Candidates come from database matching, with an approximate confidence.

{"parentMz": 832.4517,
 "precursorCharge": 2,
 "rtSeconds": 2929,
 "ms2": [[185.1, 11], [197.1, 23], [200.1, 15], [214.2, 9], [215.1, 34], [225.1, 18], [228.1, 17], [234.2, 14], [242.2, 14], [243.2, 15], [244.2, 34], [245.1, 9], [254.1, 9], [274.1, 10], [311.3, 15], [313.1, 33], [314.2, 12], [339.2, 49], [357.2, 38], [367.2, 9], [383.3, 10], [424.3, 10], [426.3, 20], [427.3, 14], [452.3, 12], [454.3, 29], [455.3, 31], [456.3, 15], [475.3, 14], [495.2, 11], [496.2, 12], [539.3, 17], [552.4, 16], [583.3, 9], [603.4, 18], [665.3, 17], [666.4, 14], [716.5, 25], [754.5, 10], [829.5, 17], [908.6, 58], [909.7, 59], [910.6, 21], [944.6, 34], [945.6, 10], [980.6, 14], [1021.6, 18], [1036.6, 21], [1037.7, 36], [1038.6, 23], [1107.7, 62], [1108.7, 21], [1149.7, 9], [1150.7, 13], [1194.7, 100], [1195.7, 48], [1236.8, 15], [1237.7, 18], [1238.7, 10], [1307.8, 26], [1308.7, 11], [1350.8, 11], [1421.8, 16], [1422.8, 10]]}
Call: EINLSYDILQQLSK (confidence 99%)
Elemental formula: C74H122N18O25
Theoretical neutral mass: 1662.8829 Da
Error: +3.6 ppm
Matched intensity: 44%
Source protein: Nucleotidyl transferase (Nmar_0424, A9A5C1)
Organism: Nitrosopumilus maritimus
Precursor neutral mass: 1662.889 Da
Order not shown by the fragments: E1-I2, Q11-L12, S13-K14
Assigned peaks:
1194.7 y10+
1107.7 y9+
339.2 b3-H2O+
1195.7 y10+ M+1
357.2 b3+
944.6 y8+
215.1 a2+
1307.8 y11+
716.5 y6+
1108.7 y9+ M+1
603.4 y5+
225.1 b2-H2O+
539.3 b5-H2O+
829.5 y7+
1421.8 y12+
243.2 b2+
234.2 y2+
475.3 y4+
452.3 b4-H2O+
1308.7 y11+ M+1
945.6 y8+ M+1
1422.8 y12+ M+1

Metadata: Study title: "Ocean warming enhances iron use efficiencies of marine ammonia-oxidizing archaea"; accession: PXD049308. The sample analysed here came from Nitrosopumilus maritimus SCM1. The sample: strain: SCM1; material: whole cells; medium: trace metal clean medium with 1 mM ammonia. Enzymatic digestion was performed using trypsin. The instrument in this experiment was Orbitrap Fusion. Fragment m/z values are accurate only to about 0.5.